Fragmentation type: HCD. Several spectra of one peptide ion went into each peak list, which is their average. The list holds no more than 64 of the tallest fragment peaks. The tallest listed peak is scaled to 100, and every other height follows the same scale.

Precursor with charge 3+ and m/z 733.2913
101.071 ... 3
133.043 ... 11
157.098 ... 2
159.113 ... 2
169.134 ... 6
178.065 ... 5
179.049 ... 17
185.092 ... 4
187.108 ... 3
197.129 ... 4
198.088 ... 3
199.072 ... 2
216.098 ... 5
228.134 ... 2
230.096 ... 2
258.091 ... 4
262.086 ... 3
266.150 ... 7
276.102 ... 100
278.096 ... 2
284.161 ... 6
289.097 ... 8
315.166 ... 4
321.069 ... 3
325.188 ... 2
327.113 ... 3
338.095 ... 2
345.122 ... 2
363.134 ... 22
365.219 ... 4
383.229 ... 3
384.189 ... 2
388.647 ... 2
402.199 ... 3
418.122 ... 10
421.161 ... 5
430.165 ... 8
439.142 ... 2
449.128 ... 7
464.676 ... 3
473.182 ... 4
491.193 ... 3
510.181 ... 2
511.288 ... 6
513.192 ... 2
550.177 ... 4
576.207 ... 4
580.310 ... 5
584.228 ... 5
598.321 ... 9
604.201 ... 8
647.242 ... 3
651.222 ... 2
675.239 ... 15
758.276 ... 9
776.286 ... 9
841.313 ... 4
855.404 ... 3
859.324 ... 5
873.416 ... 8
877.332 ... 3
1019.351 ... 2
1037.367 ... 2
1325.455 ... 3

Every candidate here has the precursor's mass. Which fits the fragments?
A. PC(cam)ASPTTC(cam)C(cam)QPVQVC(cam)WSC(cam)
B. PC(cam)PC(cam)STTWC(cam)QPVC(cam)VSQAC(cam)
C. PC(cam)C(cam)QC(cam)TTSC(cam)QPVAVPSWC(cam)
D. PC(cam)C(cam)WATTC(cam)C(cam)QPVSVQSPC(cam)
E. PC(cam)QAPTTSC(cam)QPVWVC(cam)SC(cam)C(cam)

The peptide is PC(cam)C(cam)WATTC(cam)C(cam)QPVSVQSPC(cam) (D). Compare the matched b and y ions: 3 for A, 2 for B, 3 for C, 13 for D and 2 for E.

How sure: firm
What each peak is:
y1	179.049
y2	276.102
y3	363.134
y4	491.193
y8	873.416
b2	258.091
b3	418.122
b4	604.201
b5	675.239
b6	776.286
b7	877.332
b8	1037.367
b10	1325.455
y3-H2O	345.122
y4-H2O	473.182
y8-H2O	855.404
b6-H2O	758.276
b7-H2O	859.324
b8-H2O	1019.351
a2	230.096
a4	576.207
a5	647.242
int(SP-CO)	157.098
int(VS-CO)	159.113
int(PV-CO)	169.134
int(SP)	185.092
int(VS)	187.108
int(PV)	197.129
int(QS-H2O)	198.088
int(QS)	216.098
int(VQ)	228.134
int(TC(cam))	262.086
int(PVS-H2O)	266.150
int(PVS)	284.161
int(C(cam)Q)	289.097
int(SVQ)	315.166
int(C(cam)C(cam))	321.069
int(QPV)	325.188
int(PVSV)	383.229
int(SVQS)	402.199
int(C(cam)C(cam)Q)	449.128
int(PVSVQ)	511.288
int(TC(cam)C(cam)Q)	550.177
int(PVSVQS)	598.321
immonium Q	101.071
immonium C(cam)	133.043